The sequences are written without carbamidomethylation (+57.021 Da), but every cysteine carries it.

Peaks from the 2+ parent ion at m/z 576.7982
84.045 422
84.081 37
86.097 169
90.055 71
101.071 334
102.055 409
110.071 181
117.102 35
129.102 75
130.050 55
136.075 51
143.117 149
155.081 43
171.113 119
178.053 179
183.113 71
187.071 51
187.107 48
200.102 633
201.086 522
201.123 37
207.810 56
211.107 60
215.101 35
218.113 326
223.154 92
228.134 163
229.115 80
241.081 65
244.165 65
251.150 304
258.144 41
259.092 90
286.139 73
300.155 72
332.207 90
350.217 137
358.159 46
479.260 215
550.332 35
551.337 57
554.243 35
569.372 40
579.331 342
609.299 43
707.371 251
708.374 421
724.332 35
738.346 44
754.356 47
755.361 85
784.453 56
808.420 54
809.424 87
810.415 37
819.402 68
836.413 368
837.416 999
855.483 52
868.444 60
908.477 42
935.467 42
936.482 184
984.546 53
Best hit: HLVEVEEVQA - 0.99
Mods: none; Molecular formula: C50H81N13O18; Calculated mass: 1151.5823 Da; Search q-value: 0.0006; Source protein: Large ribosomal subunit protein uL30 (rpmD, A0A9R0NRF3); Position in protein: 52-61; Organism: Amycolatopsis mediterranei; Order taken from the database: H1-L2, V5-E6
Labelled peaks: 90.055 = y1; 218.113 = y2; 251.150 = b2; 350.217 = b3; 479.260 = b4; 707.371 = b6; 836.413 = b7; 200.102 = y2-H2O; 201.086 = y2-NH3; 300.155 = y3-NH3; 332.207 = b3-H2O; 223.154 = a2; 808.420 = a7; 358.159 = int EVE; 84.045 = E-H2O immonium; 86.097 = L/I immonium; 101.071 = Q immonium; 102.055 = E immonium; 110.071 = H immonium

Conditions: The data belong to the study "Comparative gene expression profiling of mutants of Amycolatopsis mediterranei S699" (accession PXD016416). The sample comes from Amycolatopsis mediterranei S699. Sample details: material: cells. Digestion: trypsin. Tandem mass spectra were obtained on Q Exactive.